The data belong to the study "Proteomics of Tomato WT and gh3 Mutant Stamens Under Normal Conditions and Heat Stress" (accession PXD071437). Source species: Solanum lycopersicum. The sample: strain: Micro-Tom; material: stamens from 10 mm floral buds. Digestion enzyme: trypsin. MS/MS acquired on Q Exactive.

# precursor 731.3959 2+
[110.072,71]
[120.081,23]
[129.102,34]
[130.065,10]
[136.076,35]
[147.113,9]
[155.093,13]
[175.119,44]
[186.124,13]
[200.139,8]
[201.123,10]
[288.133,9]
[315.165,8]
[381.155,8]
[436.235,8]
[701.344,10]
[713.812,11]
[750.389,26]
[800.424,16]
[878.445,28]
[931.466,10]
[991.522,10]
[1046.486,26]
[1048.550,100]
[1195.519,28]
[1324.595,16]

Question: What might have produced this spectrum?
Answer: ISNVGLQNSLNFR, probability 0.99

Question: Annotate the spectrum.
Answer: immonium F (120.081), y1 (175.119), b2 (201.123), b3 (315.165), y3 (436.235), y6 (750.389), y7 (878.445), y8 (991.522), y9 (1048.550)

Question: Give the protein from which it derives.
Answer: Uncharacterized protein (LOC778302, A0A3Q7GAX3), residues 215 to 227 (other genes whose proteins hold it: 1).

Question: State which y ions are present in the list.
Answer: y1, y3, y6, y7, y8 and y9.

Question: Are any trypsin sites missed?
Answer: It has none.

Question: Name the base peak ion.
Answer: The peak at m/z 1048.550 is y9: the last 9 residues (GLQNSLNFR), charge 1+.